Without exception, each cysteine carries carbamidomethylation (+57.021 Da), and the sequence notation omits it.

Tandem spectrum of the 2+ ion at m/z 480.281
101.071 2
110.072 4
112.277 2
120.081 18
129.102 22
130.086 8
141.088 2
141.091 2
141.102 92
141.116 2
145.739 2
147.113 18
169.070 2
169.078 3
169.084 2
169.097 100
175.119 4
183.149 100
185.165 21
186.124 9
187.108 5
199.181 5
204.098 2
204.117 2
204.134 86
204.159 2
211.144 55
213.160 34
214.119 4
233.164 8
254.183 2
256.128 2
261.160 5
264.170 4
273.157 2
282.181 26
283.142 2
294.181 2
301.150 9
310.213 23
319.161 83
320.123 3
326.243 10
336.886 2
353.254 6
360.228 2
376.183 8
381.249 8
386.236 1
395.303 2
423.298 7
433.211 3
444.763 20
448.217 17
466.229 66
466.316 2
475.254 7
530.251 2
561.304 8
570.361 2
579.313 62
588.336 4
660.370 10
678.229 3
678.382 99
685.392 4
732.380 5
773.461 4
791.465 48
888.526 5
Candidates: {"APIVLFN(+0.98)GK": 0.99}
PTMs: deamidation on N7
Theoretical neutral mass: 958.5488 Da
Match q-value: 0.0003
Protein match: Carboxypeptidase regulatory-like domain-containing protein (Rmet_1402, Q1LNJ1)
Residues: 328-336
Observed mass: 958.547 Da
Residues the ladder does not order: none
Peak annotations: immonium F at 120.081 | y1-H2O at 129.102 | y1-NH3 at 130.086 | a2 at 141.102 | y1 at 147.113 | b2 at 169.097 | int(PI-CO) at 183.149 | int(IV-CO) at 185.165 | y2-H2O at 186.124 | y2-NH3 at 187.108 | y2 at 204.134 | int(PI) at 211.144 | int(IV) at 213.160 | int(LF-CO) at 233.164 | a3 at 254.183 | int(LF) at 261.160 | b3-H2O at 264.170 | b3 at 282.181 | y3-H2O at 301.150 | int(PIV) at 310.213 | y3 at 319.161 | int(FN(+0.98)G) at 320.123 | int(IVL) at 326.243 | a4 at 353.254 | int(VLF) at 360.228 | b4 at 381.249 | int(PIVL) at 423.298 | int(LFN(+0.98)G) at 433.211 | y8 2+ at 444.763 | y4-H2O at 448.217 | y4 at 466.229 | int(VLFN(+0.98)) at 475.254 | int(PIVLF) at 570.361 | y5 at 579.313 | y6 at 678.382 | int(PIVLFN(+0.98)) at 685.392 | y7 at 791.465 | y8 at 888.526

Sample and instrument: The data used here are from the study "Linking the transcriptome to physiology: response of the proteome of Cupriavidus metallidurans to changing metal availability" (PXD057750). Species of origin: Cupriavidus metallidurans CH34. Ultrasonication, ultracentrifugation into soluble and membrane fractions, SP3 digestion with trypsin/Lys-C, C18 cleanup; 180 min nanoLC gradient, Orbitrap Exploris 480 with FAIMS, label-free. Sample details: medium: Tris-buffered mineral salt medium with sodium gluconate. Digestion enzyme: trypsin. Measured on Orbitrap Exploris 480 (HCD).